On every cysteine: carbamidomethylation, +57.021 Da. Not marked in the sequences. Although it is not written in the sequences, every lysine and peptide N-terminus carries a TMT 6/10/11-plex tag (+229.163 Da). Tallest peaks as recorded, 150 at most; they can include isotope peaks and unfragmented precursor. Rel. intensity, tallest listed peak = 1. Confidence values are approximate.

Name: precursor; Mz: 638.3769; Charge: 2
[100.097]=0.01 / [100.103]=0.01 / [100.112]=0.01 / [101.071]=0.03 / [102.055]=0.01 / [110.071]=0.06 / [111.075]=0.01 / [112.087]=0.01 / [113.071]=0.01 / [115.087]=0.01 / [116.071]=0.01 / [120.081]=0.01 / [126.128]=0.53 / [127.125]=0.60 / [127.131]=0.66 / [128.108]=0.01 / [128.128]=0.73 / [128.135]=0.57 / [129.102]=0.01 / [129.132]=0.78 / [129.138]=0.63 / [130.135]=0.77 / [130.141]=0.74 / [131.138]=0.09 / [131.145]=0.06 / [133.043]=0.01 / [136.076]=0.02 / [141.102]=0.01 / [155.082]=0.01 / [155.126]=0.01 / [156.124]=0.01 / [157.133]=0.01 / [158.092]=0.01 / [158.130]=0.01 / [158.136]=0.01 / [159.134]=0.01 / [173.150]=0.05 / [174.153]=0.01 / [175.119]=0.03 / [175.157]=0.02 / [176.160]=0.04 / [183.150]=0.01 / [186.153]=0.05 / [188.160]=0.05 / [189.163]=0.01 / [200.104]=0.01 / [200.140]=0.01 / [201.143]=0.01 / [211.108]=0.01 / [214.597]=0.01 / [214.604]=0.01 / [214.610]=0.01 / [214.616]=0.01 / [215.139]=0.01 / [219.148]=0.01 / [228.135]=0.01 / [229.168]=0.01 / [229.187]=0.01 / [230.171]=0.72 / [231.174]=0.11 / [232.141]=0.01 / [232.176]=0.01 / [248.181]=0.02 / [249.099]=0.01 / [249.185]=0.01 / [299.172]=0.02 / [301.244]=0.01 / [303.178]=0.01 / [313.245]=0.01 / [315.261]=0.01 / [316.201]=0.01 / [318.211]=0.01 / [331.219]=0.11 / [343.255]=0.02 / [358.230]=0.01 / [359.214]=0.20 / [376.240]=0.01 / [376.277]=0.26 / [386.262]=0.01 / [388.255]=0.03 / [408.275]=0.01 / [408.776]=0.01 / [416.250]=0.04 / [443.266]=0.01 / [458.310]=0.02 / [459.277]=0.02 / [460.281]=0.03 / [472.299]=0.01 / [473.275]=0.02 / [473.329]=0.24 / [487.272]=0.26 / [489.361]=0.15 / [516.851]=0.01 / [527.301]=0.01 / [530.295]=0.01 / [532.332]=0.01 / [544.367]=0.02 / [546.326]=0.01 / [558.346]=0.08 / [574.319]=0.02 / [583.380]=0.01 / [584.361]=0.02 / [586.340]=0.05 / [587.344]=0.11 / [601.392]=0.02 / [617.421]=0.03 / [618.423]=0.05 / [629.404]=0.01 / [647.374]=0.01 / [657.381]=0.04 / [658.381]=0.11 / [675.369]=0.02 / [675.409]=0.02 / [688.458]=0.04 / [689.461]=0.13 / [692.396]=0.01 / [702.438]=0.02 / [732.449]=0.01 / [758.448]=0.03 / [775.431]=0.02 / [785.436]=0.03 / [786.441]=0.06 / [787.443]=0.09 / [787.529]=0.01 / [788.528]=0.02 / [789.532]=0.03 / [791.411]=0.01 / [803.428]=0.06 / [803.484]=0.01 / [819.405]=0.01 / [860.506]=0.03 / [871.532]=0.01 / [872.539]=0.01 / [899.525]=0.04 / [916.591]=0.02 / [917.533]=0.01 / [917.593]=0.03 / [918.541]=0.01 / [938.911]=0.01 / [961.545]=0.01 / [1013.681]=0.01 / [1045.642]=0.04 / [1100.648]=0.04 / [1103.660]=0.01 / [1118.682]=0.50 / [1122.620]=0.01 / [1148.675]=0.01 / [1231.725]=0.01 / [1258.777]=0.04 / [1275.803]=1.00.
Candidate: WGTTQPK, high
Chemical formula: C53[13C]8H96N12[15N]2O15
Precursor mass error: +0.3 ppm
Cleavages seen: 6 of 6
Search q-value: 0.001
From protein: Disco-interacting protein 2 homolog A (DIP2A, Q14689)
Location: 342-348
Neutral mass: 1274.739 Da
Stretches of unproven order: none
Fragment annotation: immonium Q (101.07) | reporter ion (126.13) | reporter ion (127.13) | reporter ion (127.13) | reporter ion (128.13) | reporter ion (128.14) | reporter ion (129.13) | reporter ion (129.14) | reporter ion (130.14) | reporter ion (130.14) | reporter ion (131.14) | reporter ion (131.15) | cleaved tag (230.17) | cleaved tag 13C (231.17) | cleaved tag 13C2 (232.18) | y1 (376.28) | a1 (388.26) | b1 (416.25) | b2 (473.28) | y2 (473.33) | a3 (546.33) | b3 (574.32) | y3-H2O (583.38) | y3-NH3 (584.36) | y3 (601.39) | a4 (647.37) | b4 (675.37) | y4 (702.44) | a5 (775.43) | b5 (803.43) | y5 (803.48) | y6 (860.51)

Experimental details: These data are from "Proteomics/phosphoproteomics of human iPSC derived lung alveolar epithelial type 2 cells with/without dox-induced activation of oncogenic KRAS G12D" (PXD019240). Sample from Homo sapiens. The protease here was trypsin. The experiment used Q Exactive HF-X as its mass spectrometer. Note that fragments of known charge are reported as if singly charged.